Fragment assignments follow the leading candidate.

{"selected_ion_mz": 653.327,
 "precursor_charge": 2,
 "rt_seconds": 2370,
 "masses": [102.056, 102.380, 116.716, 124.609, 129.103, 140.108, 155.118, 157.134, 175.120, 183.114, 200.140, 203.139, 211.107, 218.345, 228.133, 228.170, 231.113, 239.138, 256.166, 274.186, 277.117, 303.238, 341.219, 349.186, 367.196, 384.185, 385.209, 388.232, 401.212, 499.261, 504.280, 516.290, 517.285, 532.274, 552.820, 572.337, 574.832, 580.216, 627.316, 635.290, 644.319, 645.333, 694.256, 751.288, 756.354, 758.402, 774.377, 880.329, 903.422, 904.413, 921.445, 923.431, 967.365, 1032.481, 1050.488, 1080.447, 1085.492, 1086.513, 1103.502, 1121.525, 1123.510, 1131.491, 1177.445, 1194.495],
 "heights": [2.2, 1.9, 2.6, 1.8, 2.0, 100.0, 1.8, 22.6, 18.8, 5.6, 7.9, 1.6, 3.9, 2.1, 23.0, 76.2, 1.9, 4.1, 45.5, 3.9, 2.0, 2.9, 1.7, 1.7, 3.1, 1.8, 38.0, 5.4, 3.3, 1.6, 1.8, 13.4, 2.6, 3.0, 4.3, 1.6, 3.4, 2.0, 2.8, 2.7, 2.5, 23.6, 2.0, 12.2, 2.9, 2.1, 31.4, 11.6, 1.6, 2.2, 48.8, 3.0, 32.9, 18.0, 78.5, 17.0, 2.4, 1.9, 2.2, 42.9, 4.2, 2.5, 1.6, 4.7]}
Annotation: y1 +R (175.120), y2 +V (274.186), y3 +N (388.232), y4 +Q (516.290), y5 +E (645.333), y6 +E (774.377), y7 +F (921.445), y8 +E (1050.488), y9 +A (1121.525), b2 +K[+56.0262]A (256.166), b3 +E (385.209), b4 +F (532.274), y4-17 (499.261), y5-18 (627.316), y7-17 (904.413), b2-17 (239.138), b3-18 (367.196), a1 (157.134), a2 (228.170), a4 (504.280), precursor-18^2 (644.319), int EF (277.117), Imm-E (102.056)
Call: K[+56.0262]AEFEEQNVR [highly likely]
Formula: C56H88N16O20; Share of listed intensity explained: 61%; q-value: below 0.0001; Protein match: CGG triplet repeat-binding protein 1 (CGGBP1, Q9UFW8); Residues: 71-80; Protein's organism: Homo sapiens; Observed mass: 1304.639 Da; Stretches of unproven order: none

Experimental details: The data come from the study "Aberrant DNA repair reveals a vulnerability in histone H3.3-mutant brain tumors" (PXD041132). Taxon: Homo sapiens. The sample: strain: U2OS; material: cells (histone gel bands from total extract). The digestion used trypsin. Spectra from Q Exactive HF, fragmentation method HCD.